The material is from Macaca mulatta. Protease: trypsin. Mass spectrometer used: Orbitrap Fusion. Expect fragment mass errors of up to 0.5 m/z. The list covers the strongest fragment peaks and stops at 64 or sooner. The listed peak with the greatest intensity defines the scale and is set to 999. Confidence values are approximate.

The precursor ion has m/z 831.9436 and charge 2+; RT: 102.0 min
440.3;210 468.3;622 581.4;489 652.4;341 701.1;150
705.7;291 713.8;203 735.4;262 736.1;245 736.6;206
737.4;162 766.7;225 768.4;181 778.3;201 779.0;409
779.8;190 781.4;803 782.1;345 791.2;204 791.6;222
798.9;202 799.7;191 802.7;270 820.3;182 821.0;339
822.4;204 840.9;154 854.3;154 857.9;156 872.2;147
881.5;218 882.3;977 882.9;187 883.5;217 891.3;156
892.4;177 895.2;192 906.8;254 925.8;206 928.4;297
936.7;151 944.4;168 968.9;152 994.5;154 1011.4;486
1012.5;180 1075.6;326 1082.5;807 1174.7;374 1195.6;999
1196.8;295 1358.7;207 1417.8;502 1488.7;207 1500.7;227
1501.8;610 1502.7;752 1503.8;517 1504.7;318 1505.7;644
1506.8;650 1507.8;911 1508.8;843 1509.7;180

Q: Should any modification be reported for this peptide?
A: Yes. Modification entry: a TMTpro tag on the N-terminus.

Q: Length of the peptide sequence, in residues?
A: Its length is 11 residues.

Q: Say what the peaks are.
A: 440.3 -> a1; 468.3 -> b1; 581.4 -> b2; 652.4 -> b3; 735.4 -> y6; 781.4 -> b4; 882.3 -> y7; 928.4 -> b5; 994.5 -> y8-NH3; 1011.4 -> y8; 1012.5 -> y8 isotope; 1075.6 -> b6; 1082.5 -> y9; 1174.7 -> b7; 1195.6 -> y10; 1196.8 -> y10 isotope; 1417.8 -> b9; 1488.7 -> b10

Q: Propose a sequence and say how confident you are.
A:
1. [TMTpro]-YLAEFFVNEAR (prob. 99%)

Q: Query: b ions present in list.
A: b1, b2, b3, b4, b5, b6, b7, b9 and b10.

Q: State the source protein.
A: folate gamma-glutamyl hydrolase (GGH, F7E4X1), residues 270 to 280 (not unique: other genes encoding it, 1).